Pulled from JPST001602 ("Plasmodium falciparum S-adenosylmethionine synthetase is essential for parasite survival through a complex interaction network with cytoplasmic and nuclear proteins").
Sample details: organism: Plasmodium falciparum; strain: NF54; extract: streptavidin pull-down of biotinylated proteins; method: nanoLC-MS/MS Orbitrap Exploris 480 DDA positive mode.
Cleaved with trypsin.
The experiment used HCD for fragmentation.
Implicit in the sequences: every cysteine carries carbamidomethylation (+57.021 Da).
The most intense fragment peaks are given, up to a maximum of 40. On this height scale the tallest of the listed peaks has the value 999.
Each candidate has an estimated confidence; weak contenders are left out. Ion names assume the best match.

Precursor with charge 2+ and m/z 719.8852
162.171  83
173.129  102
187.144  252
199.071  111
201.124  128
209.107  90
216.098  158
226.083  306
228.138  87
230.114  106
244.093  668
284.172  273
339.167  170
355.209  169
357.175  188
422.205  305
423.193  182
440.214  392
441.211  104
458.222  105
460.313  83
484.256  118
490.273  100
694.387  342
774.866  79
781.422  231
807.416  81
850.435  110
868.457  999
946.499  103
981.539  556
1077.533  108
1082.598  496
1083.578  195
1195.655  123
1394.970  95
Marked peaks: 284.17 (y2) | 355.21 (y3) | 484.26 (y4) | 694.39 (y6) | 781.42 (y7) | 868.46 (y8) | 981.54 (y9) | 1082.60 (y10) | 1195.66 (y11) | 244.09 (b2) | 357.18 (b3) | 458.22 (b4) | 850.44 (y8-H2O) | 226.08 (b2-H2O) | 339.17 (b3-H2O) | 440.21 (b4-H2O) | 216.10 (a2) | 173.13 (internal-IS-CO) | 201.12 (internal-IS)
Candidates, best first:
1. ENLTISSPLEAHK, confident, 99%
Calculated monoisotopic mass: 1437.7464 Da
Precursor mass error: +6.6 ppm
Share of listed intensity explained: 72%
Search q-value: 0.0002
Residues whose order the peaks leave open: E1-N2, P8-L9, H12-K13